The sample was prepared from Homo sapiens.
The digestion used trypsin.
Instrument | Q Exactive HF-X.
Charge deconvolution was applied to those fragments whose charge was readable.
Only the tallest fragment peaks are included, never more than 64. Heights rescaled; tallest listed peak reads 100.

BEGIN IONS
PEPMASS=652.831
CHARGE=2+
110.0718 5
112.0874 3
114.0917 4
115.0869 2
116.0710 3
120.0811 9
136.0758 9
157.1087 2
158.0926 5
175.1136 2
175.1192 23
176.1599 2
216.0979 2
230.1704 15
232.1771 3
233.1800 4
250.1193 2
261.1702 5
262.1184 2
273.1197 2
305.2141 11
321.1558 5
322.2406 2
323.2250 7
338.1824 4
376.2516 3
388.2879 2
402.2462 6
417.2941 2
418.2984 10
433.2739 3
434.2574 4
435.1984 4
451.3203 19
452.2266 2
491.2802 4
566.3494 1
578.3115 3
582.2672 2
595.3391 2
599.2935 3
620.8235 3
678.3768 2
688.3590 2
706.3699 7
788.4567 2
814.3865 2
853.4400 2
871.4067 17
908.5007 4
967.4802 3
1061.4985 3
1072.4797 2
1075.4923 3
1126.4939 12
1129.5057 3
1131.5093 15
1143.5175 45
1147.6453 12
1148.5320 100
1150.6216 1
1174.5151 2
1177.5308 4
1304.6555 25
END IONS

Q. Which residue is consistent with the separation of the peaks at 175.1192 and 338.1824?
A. The difference is 163.0632, which corresponds to tyrosine (Y), residue mass 163.0633.

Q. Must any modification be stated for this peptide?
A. Yes. Present: a TMTpro tag on the N-terminus.

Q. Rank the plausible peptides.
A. (tmtpro)-EGSQFNYR
Est. probability: 99%
Alternatives: n/a

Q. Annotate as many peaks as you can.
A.
- 112.0874: imm. R-NH3
- 120.0811: imm. F
- 136.0758: imm. Y
- 157.1087: y1-H2O
- 158.0926: y1-NH3
- 175.1192: y1
- 273.1197: GSQ internal
- 305.2141: tag ion
- 321.1558: y2-NH3
- 338.1824: y2
- 434.2574: b1
- 435.1984: y3-NH3
- 452.2266: y3
- 491.2802: b2
- 578.3115: b3
- 582.2672: y4-NH3
- 599.2935: y4
- 678.3768: a4
- 688.3590: b4-H2O
- 706.3699: b4
- 814.3865: y6
- 853.4400: b5
- 871.4067: y7
- 967.4802: b6
- 1304.6555: precursor

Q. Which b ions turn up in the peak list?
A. b1, b2, b3, b4, b5 and b6.